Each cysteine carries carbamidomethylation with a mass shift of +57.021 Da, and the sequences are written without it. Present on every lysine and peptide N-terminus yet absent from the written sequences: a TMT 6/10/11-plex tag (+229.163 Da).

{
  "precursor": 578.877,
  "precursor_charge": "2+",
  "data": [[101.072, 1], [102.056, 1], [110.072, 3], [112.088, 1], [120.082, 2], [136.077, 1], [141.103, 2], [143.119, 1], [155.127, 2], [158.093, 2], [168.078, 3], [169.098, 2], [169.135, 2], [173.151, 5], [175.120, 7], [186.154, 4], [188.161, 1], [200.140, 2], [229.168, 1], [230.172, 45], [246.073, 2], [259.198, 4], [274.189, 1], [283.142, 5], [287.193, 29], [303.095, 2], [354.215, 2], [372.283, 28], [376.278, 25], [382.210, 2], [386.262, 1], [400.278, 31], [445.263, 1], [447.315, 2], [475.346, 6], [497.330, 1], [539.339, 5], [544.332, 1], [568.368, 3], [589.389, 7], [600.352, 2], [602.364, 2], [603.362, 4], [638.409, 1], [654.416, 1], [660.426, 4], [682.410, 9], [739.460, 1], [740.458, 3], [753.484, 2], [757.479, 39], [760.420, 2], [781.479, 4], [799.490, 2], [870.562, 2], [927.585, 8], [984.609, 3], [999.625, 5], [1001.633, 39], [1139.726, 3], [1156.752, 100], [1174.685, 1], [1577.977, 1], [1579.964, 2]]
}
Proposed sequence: GLPANVK - firm, 99%
Elemental formula: C47[13C]8H95N11[15N]2O13; Calculated mass: 1155.7381 Da; Share of listed intensity explained: 72%; Backbone bonds with an ion: 6 of 6; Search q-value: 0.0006; Precursor neutral mass: 1155.739 Da; Residues whose order the peaks leave open: none
Fragment ions:
230.172 intact tag
259.198 a1
283.142 int PAN
287.193 b1
372.283 a2
376.278 y1
382.210 int PANV
400.278 b2
475.346 y2
497.330 b3
568.368 b4
589.389 y3
654.416 a5
660.426 y4
682.410 b5
740.458 y5-NH3
753.484 a6
757.479 y5
781.479 b6
870.562 y6
1156.752 parent

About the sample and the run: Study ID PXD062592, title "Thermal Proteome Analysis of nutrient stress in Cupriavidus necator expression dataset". The origin of the sample is Cupriavidus necator H16. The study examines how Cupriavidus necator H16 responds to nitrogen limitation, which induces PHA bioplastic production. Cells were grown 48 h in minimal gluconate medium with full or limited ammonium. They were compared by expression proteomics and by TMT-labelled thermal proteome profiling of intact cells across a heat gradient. Sample conditions: strain: H16; material: cells. The protease here was trypsin. Acquisition instrument: Q Exactive. Note that fragments of known charge are reported as if singly charged.